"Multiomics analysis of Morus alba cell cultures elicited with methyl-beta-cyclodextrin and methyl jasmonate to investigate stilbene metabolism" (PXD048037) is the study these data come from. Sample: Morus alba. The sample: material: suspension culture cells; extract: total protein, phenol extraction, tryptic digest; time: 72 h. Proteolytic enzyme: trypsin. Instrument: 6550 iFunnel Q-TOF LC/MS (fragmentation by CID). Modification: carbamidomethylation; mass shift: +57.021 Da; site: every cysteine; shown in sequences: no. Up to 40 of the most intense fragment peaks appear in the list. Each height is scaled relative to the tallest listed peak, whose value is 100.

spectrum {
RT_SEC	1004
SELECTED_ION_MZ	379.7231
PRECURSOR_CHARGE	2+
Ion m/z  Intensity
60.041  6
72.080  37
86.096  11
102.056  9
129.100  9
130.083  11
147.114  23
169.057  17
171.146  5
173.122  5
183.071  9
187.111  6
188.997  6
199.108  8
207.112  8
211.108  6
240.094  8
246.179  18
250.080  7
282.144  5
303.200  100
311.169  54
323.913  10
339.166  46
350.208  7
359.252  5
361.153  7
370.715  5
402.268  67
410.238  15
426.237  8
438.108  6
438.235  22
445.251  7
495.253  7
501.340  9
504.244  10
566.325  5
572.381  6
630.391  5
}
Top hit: EGAVVGVK
ID confidence: confident, 99%
Elemental formula: C33H59N9O11
Precursor error: -2.3 ppm
Matched intensity: 60%
Cleavages seen: 6 of 7
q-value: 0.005
Observed mass: 757.432 Da
Order not shown by the fragments: E1-G2
Peak labels: 72.080 V immonium | 102.056 a1 | 129.100 y1-H2O | 147.114 y1 | 240.094 b3-H2O | 246.179 y2 | 303.200 y3 | 339.166 b4-H2O | 370.715 prec-H2O++ | 402.268 y4 | 438.235 b5-H2O | 495.253 b6-H2O | 501.340 y5 | 572.381 y6